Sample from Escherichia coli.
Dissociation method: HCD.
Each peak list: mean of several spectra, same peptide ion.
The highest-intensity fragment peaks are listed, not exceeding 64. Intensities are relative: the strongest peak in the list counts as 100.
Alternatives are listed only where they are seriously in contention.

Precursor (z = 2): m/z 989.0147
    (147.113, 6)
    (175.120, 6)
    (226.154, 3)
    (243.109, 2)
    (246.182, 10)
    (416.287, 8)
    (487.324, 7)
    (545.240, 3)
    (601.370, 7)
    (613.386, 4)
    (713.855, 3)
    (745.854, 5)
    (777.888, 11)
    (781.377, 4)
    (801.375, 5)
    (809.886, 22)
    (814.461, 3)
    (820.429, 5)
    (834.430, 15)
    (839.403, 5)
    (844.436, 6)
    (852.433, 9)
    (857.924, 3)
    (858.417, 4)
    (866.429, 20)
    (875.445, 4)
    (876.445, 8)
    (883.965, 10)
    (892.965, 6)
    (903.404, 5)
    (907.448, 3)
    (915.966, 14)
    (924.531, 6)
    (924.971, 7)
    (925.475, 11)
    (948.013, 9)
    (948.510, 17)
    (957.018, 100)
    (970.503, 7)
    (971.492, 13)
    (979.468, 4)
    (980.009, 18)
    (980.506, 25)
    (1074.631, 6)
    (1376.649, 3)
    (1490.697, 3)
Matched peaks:
147.113 y1
246.182 y2
416.287 y4
487.324 y5
601.370 y6
1074.631 y10
876.445 y16++
924.971 y17++
226.154 b2
545.240 b5
903.404 b8
1376.649 b12
1490.697 b13
745.854 b13++
781.377 b14++
809.886 b15++
866.429 b16++
915.966 b17++
839.403 y15-NH3++
844.436 y16-CH4SO++
892.965 y17-CH4SO++
801.375 b15-NH3++
857.924 b16-NH3++
907.448 b17-NH3++
957.018 parent-CH4SO++
980.009 parent-H2O++
980.506 parent-NH3++
243.109 NAG internal
858.417 b16-NH3++ isotope
925.475 y17++ isotope
Possible sequences: {"KPGM(ox)DRSDLFNVNAGIVK": "near certain"}
Elemental formula: C85H141N25O27S
Source protein: Malate dehydrogenase (mdh, P61889)
Position in protein: 82-99
Protein's organism: Escherichia coli